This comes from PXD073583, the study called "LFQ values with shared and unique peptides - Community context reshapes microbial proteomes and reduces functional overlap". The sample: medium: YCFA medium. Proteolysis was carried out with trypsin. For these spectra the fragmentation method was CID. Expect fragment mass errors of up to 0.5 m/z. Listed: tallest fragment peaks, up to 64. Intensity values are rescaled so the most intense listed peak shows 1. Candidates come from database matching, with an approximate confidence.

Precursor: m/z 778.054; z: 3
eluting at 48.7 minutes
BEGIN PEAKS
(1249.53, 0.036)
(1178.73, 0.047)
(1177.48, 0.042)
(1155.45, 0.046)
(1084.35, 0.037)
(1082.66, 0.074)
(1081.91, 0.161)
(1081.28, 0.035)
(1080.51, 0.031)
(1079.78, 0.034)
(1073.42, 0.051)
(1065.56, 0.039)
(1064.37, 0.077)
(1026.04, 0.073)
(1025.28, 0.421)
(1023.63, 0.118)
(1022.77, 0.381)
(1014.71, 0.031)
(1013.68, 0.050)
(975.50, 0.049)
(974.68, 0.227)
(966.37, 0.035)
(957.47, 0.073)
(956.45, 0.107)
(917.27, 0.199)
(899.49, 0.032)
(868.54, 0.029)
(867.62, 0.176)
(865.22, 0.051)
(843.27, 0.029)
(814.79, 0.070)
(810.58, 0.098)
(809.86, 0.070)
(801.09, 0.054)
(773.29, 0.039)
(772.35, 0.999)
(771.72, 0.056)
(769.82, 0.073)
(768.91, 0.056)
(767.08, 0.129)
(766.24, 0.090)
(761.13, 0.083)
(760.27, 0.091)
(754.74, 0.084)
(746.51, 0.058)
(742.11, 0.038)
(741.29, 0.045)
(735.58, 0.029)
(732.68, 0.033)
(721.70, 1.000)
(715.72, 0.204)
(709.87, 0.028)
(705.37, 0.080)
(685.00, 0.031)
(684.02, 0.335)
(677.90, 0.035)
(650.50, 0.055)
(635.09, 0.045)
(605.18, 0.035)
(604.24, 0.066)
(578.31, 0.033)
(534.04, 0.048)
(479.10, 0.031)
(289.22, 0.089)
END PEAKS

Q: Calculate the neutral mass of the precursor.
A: Neutral mass: 2331.140 Da; formula: (m/z − 1.00728) × 3.

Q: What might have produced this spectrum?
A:
1. AVLTDVDHNVIAQGGHTWENR (prob. 99%)

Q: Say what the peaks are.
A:
y2: 289.22
y4: 604.24
y5: 705.37
y7: 899.49
y8: 956.45
y10: 1155.45
y10++: 578.31
y11++: 635.09
y13++: 741.29
y14++: 809.86
y15++: 867.62
y16++: 917.27
y17++: 974.68
y18++: 1025.28
y19++: 1081.91
y19+++: 721.70
y20+++: 754.74
b19++: 1022.77
b20++: 1079.78
y18+++ or y12++: 684.02
y19-H2O+++ or y19-NH3+++: 715.72
precursor-H2O+++: 772.35
y4 M+1: 605.18
y8 M+1: 957.47